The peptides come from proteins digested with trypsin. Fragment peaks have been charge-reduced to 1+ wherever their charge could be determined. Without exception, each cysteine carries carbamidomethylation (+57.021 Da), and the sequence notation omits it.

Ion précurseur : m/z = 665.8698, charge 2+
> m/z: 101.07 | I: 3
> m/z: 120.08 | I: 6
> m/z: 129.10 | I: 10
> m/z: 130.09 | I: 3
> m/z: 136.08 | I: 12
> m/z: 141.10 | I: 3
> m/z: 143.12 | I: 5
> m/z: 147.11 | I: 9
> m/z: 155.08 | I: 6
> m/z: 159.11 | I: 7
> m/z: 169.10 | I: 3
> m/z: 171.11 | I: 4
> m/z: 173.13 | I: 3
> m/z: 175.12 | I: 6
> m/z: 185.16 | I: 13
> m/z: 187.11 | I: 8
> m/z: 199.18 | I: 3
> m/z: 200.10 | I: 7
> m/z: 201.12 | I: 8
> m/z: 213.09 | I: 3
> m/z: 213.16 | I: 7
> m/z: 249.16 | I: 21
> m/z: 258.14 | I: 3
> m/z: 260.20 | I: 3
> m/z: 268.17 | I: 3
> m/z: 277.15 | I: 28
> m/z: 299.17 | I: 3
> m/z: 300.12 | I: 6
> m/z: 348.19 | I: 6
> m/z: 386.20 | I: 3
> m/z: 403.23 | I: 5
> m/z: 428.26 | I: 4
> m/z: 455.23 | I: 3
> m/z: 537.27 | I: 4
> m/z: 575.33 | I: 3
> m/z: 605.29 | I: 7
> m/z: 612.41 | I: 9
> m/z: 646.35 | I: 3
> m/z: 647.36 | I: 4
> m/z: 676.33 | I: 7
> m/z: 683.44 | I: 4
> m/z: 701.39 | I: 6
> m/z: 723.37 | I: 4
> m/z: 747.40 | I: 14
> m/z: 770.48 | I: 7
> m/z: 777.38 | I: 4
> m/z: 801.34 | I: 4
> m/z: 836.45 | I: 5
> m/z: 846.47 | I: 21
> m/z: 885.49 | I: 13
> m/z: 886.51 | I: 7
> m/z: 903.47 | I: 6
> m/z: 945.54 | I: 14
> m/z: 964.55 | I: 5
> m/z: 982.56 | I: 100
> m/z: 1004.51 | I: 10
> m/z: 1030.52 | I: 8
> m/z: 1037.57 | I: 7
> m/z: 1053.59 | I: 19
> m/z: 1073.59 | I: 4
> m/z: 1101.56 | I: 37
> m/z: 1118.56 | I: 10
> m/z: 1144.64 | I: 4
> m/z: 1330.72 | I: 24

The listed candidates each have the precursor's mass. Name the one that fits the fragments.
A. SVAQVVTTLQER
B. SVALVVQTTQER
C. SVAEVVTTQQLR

A, which is SVAQVVTTLQER. The counts of b and y ions that match are 10 for A, 5 for B and 5 for C.

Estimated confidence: confident
Annotation: 1330.72 is precursor, 846.47 is y7, 945.54 is y8, 747.40 is y6, 187.11 is b2, 159.11 is a2, 175.12 is y1, 1073.59 is y9, 1144.64 is y10, 386.20 is b4, 101.07 is Imm-Q, 646.35 is y5, 258.14 is b3, 169.10 is b2-H2O